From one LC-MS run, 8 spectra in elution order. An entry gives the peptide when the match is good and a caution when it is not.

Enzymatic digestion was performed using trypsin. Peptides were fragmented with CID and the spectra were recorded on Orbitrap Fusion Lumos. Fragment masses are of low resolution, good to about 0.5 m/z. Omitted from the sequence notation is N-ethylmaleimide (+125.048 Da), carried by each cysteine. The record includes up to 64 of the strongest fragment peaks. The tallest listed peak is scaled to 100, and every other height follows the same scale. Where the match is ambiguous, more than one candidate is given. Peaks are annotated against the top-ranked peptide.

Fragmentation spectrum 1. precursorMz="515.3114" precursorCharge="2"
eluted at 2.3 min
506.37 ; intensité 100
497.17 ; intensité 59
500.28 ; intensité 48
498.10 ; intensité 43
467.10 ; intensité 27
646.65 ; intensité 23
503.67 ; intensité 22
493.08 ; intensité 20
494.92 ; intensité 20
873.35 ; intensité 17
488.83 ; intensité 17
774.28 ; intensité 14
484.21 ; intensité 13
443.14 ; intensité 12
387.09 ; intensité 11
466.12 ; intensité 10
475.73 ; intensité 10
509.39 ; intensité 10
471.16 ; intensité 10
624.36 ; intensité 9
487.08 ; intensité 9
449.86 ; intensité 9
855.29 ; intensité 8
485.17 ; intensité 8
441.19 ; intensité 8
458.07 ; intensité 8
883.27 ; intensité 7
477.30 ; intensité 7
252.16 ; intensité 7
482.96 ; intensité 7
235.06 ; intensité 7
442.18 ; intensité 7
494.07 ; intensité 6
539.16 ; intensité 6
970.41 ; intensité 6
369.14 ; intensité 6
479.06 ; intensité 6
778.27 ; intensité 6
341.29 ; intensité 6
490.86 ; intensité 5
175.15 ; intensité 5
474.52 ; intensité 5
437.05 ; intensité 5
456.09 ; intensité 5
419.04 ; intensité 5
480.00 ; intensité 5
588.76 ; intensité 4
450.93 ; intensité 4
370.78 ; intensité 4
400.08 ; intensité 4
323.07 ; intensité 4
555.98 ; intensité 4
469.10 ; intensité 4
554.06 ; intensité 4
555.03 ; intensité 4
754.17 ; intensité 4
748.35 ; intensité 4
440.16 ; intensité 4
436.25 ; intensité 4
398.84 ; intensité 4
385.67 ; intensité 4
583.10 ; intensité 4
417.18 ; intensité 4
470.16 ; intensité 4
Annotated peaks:
p-H2O++	506.37
y9+	873.35
y8+	774.28
b5+	539.16
y1+	175.15
b4+	440.16
Possible sequences:
  RVAIVTGGTR | 0.45
Measured neutral mass: 1028.608 Da

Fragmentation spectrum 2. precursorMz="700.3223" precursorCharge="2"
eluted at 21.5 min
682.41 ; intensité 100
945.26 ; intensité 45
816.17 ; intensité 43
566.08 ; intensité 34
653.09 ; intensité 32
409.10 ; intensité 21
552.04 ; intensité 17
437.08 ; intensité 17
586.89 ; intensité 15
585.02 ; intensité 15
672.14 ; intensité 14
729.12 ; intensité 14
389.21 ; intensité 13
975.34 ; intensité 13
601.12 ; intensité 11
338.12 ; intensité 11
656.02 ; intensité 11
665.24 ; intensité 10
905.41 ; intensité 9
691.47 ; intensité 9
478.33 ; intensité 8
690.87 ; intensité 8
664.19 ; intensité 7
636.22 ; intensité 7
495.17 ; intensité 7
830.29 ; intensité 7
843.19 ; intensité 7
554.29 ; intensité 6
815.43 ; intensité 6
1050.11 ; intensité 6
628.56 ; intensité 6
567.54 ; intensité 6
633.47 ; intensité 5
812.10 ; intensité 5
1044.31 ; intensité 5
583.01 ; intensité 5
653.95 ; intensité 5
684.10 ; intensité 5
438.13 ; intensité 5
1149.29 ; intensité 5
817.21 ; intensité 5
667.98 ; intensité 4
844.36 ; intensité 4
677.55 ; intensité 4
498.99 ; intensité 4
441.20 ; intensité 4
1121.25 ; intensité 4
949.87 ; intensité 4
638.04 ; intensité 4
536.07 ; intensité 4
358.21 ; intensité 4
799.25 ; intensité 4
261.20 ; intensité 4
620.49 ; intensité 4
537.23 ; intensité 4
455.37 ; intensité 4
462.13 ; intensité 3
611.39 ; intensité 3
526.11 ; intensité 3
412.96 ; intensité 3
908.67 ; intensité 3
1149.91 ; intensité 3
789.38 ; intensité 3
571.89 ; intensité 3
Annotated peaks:
y8+	945.26
y7+	816.17
b5-H2O+	566.08
y6+	653.09
y7++	409.10
y5+	552.04
b4-H2O+	437.08
b6-H2O+	729.12
y4+	389.21
p-H2O++	691.47
y9+	1044.31
y6+ 13C	653.95
b4-H2O+ 13C	438.13
y7+ 13C	817.21
b10-H2O+	1121.25
y7-NH3+	799.25
Possible sequences:
  EPEVEYTYGANK | 0.99
Measured neutral mass: 1398.630 Da

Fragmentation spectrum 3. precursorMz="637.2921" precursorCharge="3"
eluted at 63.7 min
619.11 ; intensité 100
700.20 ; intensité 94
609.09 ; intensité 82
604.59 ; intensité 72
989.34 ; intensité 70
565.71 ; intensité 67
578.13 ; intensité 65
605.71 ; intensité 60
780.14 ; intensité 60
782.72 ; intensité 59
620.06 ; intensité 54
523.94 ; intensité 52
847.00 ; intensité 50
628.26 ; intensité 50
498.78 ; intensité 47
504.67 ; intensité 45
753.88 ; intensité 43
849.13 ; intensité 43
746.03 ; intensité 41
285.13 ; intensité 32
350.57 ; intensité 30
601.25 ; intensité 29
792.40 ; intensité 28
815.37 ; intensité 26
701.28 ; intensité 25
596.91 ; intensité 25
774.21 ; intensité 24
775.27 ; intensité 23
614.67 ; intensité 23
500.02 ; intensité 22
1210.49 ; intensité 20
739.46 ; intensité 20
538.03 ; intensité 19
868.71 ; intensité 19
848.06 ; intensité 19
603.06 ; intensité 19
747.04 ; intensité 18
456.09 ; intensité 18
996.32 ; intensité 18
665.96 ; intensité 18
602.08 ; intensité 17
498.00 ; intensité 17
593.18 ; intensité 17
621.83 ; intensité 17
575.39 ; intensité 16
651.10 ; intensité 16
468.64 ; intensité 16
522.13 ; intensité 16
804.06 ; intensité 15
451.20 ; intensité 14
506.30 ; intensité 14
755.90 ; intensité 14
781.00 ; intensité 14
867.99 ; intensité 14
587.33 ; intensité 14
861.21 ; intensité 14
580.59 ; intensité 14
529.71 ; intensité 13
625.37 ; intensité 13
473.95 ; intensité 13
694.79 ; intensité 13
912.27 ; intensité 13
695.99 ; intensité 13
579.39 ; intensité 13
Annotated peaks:
y6+	700.20
y9++	565.71
b7+	780.14
b8++	504.67
y6++	350.57
y7+	815.37
y6+ 13C	701.28
b10+	1210.49
b5+	538.03
b15++	868.71
y5+	603.06
b6+	651.10
b14++	804.06
b7+ 13C	781.00
Possible sequences:
  HAITDLECSDPADLER | 0.95
Measured neutral mass: 1908.854 Da

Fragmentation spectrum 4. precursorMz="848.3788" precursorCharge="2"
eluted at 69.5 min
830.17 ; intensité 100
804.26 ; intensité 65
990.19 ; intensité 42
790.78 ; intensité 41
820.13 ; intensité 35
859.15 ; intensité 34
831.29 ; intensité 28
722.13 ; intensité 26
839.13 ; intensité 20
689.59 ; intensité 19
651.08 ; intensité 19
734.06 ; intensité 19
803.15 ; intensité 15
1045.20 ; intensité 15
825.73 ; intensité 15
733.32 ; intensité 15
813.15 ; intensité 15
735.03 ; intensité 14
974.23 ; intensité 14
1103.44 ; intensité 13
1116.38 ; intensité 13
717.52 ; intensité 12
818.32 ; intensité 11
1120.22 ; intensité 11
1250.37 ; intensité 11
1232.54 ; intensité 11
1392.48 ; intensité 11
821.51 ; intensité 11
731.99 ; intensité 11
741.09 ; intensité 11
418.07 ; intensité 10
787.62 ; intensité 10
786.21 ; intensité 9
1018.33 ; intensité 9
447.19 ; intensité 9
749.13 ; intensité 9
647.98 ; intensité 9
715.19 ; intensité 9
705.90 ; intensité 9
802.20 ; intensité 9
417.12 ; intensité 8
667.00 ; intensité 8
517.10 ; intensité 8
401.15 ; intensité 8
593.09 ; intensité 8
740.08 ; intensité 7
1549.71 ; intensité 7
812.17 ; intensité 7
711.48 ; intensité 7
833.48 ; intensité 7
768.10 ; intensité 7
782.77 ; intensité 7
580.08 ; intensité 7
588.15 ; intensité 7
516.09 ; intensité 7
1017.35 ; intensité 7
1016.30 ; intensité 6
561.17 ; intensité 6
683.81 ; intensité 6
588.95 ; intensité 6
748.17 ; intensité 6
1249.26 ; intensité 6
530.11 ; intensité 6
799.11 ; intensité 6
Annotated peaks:
y8+	990.19
y13++	790.78
b7-NH3+	820.13
y7+	859.15
y6+	722.13
p-H2O++	839.13
y5+	651.08
b9+	1045.20
b8+	974.23
y9+	1103.44
b10+	1116.38
y10+	1232.54
b12+	1392.48
b6+	705.90
b5+	593.09
y4+	580.08
a9+	1017.35
Possible sequences:
  DNSFEIMHAAFEER | 0.95
Measured neutral mass: 1694.743 Da

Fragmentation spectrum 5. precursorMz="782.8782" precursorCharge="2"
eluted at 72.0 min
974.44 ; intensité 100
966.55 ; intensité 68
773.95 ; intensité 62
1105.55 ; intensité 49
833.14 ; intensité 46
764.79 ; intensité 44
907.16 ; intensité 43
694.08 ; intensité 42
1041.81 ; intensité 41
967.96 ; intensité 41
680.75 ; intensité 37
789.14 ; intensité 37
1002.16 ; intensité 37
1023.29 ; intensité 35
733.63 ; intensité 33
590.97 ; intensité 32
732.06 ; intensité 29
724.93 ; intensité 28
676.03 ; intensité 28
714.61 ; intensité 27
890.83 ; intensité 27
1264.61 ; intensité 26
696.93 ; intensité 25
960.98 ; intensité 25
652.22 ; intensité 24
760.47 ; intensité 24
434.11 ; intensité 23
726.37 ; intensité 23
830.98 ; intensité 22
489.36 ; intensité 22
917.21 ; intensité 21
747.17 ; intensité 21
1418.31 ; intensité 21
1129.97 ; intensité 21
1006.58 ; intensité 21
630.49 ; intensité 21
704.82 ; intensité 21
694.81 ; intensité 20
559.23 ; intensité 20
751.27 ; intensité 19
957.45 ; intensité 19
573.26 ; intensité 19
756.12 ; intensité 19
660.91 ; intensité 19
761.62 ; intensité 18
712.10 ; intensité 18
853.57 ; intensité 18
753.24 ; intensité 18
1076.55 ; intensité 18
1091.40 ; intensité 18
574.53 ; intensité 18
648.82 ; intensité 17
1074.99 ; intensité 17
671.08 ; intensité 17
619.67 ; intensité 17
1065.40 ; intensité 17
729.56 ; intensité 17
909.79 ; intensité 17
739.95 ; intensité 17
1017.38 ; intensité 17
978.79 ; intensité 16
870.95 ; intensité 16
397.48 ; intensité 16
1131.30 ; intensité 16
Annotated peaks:
y10+	974.44
p-H2O++	773.95
y11+	1105.55
y7+	789.14
b11+	1002.16
b6+	590.97
y6+	676.03
y4+	434.11
y9+	917.21
y14++ or b8+	704.82
b12+	1131.30
Possible sequences:
  GVGDMMGGALIETSAR | 0.75
Measured neutral mass: 1563.742 Da

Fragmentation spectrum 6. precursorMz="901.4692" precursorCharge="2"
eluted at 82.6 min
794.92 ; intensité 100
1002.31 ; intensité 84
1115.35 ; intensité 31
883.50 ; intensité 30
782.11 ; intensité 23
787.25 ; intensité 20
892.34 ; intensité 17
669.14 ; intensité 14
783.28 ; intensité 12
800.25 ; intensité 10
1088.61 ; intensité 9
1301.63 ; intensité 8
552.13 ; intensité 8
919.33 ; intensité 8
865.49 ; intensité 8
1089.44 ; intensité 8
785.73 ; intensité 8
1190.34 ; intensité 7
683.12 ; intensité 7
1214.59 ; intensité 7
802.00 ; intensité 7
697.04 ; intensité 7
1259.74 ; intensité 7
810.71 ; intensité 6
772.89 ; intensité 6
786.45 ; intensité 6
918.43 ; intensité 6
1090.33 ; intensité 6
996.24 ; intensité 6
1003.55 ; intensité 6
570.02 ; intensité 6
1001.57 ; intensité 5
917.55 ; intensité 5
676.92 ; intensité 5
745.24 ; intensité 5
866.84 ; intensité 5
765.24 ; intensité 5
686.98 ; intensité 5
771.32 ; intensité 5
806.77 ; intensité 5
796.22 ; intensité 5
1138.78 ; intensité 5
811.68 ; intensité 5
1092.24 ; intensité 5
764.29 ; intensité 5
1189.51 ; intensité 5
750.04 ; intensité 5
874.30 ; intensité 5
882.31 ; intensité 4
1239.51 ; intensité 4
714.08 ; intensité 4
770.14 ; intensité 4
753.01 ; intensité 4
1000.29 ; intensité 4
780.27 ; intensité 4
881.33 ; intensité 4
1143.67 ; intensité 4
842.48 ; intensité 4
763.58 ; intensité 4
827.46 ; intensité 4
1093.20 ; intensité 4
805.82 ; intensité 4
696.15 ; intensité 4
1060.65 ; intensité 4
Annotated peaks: no ion series assigned
Possible sequences: no confident match
Measured neutral mass: 1800.924 Da

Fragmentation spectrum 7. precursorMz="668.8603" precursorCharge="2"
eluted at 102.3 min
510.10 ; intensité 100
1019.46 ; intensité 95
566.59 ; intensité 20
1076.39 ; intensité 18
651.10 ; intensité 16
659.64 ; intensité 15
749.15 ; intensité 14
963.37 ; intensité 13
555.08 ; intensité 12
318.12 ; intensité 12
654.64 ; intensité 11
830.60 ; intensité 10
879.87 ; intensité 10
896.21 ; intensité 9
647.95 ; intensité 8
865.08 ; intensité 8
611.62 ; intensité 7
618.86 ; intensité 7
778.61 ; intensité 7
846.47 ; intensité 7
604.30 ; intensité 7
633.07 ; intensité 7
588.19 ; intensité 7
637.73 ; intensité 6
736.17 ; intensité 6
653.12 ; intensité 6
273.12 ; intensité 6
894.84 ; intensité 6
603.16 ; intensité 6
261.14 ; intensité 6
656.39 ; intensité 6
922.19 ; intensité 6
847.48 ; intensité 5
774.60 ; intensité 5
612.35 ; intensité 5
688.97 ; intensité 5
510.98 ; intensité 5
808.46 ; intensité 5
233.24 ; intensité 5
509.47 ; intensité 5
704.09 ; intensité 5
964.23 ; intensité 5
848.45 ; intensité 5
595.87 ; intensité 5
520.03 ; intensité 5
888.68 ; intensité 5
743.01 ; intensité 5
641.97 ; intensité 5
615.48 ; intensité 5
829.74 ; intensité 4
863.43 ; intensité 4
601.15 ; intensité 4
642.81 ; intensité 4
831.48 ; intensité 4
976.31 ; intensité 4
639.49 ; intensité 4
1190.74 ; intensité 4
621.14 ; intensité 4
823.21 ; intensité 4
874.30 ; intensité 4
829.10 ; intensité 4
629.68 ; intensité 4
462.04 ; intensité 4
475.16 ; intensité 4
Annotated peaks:
y9++	510.10
y9+	1019.46
y10++	566.59
p-H2O++	659.64
b3+	318.12
y5-NH3+	604.30
y6+	736.17
y5-H2O+	603.16
b6+	601.15
b9+	976.31
y5+	621.14
Possible sequences:
  FGLPGEDLFITK | 0.98
Measured neutral mass: 1335.706 Da

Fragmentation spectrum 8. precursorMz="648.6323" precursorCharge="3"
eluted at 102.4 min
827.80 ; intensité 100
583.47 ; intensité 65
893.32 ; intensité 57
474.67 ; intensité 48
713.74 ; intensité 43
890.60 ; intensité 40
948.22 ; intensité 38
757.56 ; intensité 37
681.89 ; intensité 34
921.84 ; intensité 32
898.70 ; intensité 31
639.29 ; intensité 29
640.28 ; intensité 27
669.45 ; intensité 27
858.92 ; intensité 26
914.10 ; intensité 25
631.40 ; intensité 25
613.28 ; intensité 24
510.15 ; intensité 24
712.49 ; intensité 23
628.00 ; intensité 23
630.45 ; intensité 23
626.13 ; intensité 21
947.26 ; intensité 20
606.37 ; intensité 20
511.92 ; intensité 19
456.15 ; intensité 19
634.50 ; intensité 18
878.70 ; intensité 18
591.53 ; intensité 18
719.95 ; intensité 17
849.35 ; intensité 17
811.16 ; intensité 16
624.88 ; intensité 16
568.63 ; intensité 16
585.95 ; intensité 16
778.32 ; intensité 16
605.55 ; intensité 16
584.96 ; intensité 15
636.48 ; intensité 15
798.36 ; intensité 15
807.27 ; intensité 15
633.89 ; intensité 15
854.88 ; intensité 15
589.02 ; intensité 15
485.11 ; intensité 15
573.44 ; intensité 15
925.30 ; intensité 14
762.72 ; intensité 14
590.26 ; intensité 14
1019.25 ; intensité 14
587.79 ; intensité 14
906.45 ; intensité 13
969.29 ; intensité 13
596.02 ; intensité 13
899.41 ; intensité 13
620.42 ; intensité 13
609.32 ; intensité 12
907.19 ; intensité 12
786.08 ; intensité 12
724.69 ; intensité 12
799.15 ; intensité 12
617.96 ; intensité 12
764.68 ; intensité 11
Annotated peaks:
y13++	827.80
y14++	893.32
y8++	474.67
y12++	713.74
b15-H2O++	890.60
y8+	948.22
y15++	921.84
b6+	778.32
b7+	925.30
b15++	899.41
Possible sequences:
  TGMCFLFAPVYHSSMK | 0.99
Measured neutral mass: 1942.875 Da